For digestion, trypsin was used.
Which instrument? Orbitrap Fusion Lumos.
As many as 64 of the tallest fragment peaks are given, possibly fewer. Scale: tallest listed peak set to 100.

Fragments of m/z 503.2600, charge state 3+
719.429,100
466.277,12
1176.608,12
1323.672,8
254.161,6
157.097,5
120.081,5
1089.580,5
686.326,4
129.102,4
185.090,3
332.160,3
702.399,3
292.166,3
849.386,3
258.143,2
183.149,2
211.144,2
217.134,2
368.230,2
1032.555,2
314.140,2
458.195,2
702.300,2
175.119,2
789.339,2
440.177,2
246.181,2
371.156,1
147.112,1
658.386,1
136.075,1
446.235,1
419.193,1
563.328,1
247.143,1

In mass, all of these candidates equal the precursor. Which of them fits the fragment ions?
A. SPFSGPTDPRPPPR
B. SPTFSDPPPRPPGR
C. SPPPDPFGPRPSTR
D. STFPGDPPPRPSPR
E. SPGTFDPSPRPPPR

A; SPFSGPTDPRPPPR. How many b and y ions match? 11 for A, 3 for B, 3 for C, 2 for D and 7 for E.

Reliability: 99%
Assignments:
| m/z | ion |
|---|---|
| 120.081 | imm(F) |
| 157.097 | a2 |
| 175.119 | y1 |
| 185.090 | b2 |
| 254.161 | y2-H2O |
| 292.166 | internal-PPP |
| 332.160 | b3 |
| 371.156 | internal-GPTD |
| 419.193 | b4 |
| 466.277 | y4 |
| 702.399 | y6-NH3 |
| 719.429 | y6 |
| 789.339 | b8 |
| 1032.555 | y9 |
| 1089.580 | y10 |
| 1176.608 | y11 |
| 1323.672 | y12 |